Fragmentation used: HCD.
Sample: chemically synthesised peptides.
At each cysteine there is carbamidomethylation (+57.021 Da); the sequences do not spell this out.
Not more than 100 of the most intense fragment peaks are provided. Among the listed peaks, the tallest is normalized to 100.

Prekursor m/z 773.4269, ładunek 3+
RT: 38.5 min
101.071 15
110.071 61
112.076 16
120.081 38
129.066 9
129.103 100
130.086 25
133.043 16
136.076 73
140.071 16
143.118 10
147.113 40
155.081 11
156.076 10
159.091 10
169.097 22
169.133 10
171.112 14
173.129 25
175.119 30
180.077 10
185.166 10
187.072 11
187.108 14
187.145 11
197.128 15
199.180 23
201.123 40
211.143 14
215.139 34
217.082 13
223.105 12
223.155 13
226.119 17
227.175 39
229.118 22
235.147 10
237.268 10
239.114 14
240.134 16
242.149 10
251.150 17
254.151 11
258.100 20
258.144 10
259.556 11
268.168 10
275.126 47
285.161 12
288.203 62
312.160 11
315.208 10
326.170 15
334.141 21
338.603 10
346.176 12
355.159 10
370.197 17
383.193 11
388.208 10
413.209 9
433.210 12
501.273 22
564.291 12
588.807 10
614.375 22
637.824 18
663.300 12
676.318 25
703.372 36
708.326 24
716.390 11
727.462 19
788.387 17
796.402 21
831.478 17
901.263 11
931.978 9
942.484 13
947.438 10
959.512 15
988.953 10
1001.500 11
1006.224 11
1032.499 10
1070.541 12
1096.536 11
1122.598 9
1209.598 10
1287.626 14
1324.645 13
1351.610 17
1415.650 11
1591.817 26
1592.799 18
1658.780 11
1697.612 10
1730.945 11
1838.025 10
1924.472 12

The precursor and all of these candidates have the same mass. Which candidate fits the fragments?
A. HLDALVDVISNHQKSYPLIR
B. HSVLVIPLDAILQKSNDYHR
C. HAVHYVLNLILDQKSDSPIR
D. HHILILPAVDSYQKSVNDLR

Option D.

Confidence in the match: 0.99
Ion assignments: 101.071 immonium Q, 110.071 immonium H, 136.076 immonium Y, 175.119 y1+, 242.149 b4-H2O++, 251.150 b4++, 275.126 b2+, 288.203 y2+, 370.197 b3-H2O+, 383.193 internal PAVD, 388.208 b3+, 614.375 b5+, 703.372 y6+, 727.462 b6+, 796.402 y14++, 831.478 y7+, 942.484 y8-NH3+, 959.512 y8+, 1122.598 y9+, 1324.645 y11+, 1591.817 y14+